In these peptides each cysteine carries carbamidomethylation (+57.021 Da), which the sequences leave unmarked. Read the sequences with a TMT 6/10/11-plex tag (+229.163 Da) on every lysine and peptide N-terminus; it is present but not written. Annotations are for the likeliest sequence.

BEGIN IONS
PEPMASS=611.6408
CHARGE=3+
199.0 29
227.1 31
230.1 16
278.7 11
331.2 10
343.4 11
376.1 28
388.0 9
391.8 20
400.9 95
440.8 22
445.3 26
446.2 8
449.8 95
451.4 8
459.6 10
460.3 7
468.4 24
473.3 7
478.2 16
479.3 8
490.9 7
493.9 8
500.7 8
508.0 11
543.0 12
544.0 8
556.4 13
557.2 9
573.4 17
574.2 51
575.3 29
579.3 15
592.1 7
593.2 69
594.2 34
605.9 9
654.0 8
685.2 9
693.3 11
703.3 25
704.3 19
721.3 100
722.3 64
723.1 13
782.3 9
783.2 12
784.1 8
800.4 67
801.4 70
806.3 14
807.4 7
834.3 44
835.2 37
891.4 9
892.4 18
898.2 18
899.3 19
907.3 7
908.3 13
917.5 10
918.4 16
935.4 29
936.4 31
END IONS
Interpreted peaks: 331.2 b1+; 376.1 y1+; 400.9 y5-H3PO4++ or y4++; 440.8 y5-H2O++; 445.3 y2-H3PO4+; 446.2 y2-H3PO4+ iso1; 449.8 y5++; 451.4 y6-H3PO4++; 460.3 b2-H2O+; 468.4 b6++; 478.2 b2+; 500.7 y6++; 508.0 y7-H3PO4++ or b7-H2O++; 543.0 y2+; 574.2 y3-H3PO4+; 579.3 p-H3PO4+++; 593.2 b3+; 594.2 b3+ iso1; 703.3 y4-H3PO4+ or b4-H2O+; 721.3 b4+; 783.2 y4-H2O+; 800.4 y5-H3PO4+; 801.4 y4+; 834.3 b5+; 898.2 y5+; 935.4 b6+
Assignment: TFDQLTPEES[+79.9663]K
Probability: 0.99
Modifications: phosphorylation on S10; Monoisotopic mass: 1831.9011 Da; Precursor error: -0.3 ppm; Protein: Calumenin (CALU, O43852); Position in protein: 60-70; Protein's organism: Homo sapiens; Measured neutral mass: 1831.901 Da

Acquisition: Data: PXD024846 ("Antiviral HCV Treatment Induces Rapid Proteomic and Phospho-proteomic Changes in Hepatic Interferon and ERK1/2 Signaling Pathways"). Organism(s): Homo sapiens. Lysates reduced, alkylated, methanol/chloroform precipitated, LysC/trypsin digested, TMT10plex labelled, pooled; Fe-NTA phosphopeptide enrichment; nanoLC C18 Orbitrap, SPS-MS3 (HCD) and a second HCD-MS2 ion-trap analysis. Recorded for this sample: material: liver biopsy; clinical group: chronic hepatitis C virus infection; treatment: before and after direct-acting antiviral therapy mixed in TMT plex. MS/MS acquired on Orbitrap Fusion. Low-resolution MS/MS; allow 0.5 m/z on fragment masses.